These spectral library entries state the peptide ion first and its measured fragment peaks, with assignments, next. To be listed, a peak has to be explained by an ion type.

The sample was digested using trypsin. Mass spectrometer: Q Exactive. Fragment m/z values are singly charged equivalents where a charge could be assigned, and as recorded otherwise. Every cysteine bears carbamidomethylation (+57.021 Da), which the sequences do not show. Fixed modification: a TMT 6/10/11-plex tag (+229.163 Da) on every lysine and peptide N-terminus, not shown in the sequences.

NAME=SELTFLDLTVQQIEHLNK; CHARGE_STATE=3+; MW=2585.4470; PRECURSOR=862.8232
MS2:
peak(120.081, 35)[Imm-F] peak(201.124, 12)[int. TV] peak(229.119, 8)[int. LD] peak(230.170, 51)[intact tag] peak(249.098, 7)[int. EH-H2O] peak(251.150, 7)[int. HL] peak(257.125, 9)[int. QQ] peak(267.109, 8)[int. EH]
peak(376.187, 12)[int. FLD] peak(376.276, 34)[y1] peak(380.193, 8)[int. IEH] peak(446.245, 25)[b2] peak(473.293, 10)[y2-NH3] peak(490.319, 70)[y2] peak(559.330, 28)[b3] peak(603.403, 56)[y3]
peak(642.367, 23)[b4-H2O] peak(660.377, 54)[b4] peak(740.462, 50)[y4] peak(779.451, 8)[a5] peak(789.435, 26)[b5-H2O] peak(807.446, 64)[b5] peak(851.494, 11)[y5-H2O] peak(869.505, 27)[y5]
peak(920.530, 38)[b6] peak(982.589, 15)[y6] peak(1035.557, 100)[b7] peak(1148.642, 19)[b8] peak(1221.683, 11)[y8-NH3] peak(1231.681, 34)[b9-H2O] peak(1249.689, 22)[b9] peak(1330.747, 9)[b10-H2O]
//
Posterior probability: 0.99